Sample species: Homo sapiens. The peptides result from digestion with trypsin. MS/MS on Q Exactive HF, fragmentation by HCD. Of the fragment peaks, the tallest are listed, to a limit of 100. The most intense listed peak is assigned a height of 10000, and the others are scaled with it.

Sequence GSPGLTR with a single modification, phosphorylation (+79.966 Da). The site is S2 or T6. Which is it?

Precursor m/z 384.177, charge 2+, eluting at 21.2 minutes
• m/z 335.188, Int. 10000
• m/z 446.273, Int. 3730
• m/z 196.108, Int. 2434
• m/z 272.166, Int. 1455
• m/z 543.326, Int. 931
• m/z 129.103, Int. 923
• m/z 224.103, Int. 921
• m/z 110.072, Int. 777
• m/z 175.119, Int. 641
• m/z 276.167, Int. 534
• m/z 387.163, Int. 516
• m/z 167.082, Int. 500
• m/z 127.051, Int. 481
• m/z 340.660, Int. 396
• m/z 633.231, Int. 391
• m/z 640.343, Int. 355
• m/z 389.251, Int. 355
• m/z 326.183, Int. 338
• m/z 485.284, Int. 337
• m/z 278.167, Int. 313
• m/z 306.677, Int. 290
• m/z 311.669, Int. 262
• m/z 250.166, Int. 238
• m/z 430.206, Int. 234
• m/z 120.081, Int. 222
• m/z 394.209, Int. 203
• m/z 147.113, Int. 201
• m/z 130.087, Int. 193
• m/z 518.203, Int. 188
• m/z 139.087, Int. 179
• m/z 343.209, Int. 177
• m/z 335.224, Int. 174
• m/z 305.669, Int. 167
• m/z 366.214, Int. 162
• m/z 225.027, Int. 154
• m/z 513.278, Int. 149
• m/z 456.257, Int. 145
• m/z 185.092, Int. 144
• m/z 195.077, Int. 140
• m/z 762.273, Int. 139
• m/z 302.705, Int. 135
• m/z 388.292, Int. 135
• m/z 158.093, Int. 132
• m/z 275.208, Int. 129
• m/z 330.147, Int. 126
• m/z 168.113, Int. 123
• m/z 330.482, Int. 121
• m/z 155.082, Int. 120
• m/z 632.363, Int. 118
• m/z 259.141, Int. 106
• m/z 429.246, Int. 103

The modified site is S2, giving GS[Phospho]PGLTR. The assignment to S2 agrees with y(5) 2+ at 272.166, y(4) at 446.273 and y(5) at 543.326, while the assignment to T6 does not.

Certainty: 99%
Matched peaks:
  175.119 y(1)
  276.167 y(2)
  389.251 y(3)
  446.273 y(4)
  543.326 y(5)
  272.166 y(5) 2+
  225.027 b(2)
  158.093 y(1)-NH3
  259.141 y(2)-NH3
  429.246 y(4)-NH3
  306.677 y(6)-H3PO4 2+
  127.051 b(2)-H3PO4
  224.103 b(3)-H3PO4
  394.209 b(5)-H3PO4
  335.188 precursor-H3PO4 2+
  155.082 internal PG
Probable co-eluting peptide: DRDMDELKK, 3+, precursor 383.86. Ions: y(1) 147.113, y(2) 275.208, b(3) 387.163, y(3) 388.292, b(4) 518.203, y(5) 632.363, b(5) 633.231, b(6) 762.273